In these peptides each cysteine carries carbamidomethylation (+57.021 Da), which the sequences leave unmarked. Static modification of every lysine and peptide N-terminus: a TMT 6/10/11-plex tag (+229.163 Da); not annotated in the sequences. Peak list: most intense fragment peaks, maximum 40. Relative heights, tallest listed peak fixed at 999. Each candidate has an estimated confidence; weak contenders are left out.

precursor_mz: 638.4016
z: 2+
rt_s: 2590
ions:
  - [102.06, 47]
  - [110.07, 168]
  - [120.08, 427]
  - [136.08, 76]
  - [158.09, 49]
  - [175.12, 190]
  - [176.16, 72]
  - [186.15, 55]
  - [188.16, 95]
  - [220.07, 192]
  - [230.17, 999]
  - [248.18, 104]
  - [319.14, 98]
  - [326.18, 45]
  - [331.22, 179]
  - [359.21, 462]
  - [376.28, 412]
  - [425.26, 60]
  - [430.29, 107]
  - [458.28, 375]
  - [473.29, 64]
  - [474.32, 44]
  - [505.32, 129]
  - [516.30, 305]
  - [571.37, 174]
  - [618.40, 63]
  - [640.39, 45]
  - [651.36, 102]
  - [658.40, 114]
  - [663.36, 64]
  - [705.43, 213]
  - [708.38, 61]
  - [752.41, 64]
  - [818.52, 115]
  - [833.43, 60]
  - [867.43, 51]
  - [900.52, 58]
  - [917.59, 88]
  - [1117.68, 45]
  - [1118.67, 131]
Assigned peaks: 102.06 -> Imm-E, 230.17 -> tag ion, 331.22 -> a1, 359.21 -> b1, 376.28 -> y1, 430.29 -> a2, 458.28 -> b2, 505.32 -> y2, 571.37 -> b3, 618.40 -> y3, 640.39 -> b4-18, 658.40 -> b4, 705.43 -> y4, 818.52 -> y5, 900.52 -> b6, 917.59 -> y6
Assignment: EVISLEK
Estimated probability: 50%
Runners-up: EVLSLEK (50%)
The I/L forms fit the peaks equally well.
Observed mass: 1274.789 Da

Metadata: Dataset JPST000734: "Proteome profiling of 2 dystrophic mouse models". Material from Mus musculus was analysed. The sample: strain: C57BL/6 background; material: tibialis anterior muscle; health: mixed: healthy and Duchenne muscular dystrophy models; time: 16 weeks of age; multiplexed genotypes: wild type, mdx, mdx52 (3 mice each); fraction: IEF fraction 48. The digesting enzyme was trypsin. Run on Q Exactive, fragmented with HCD.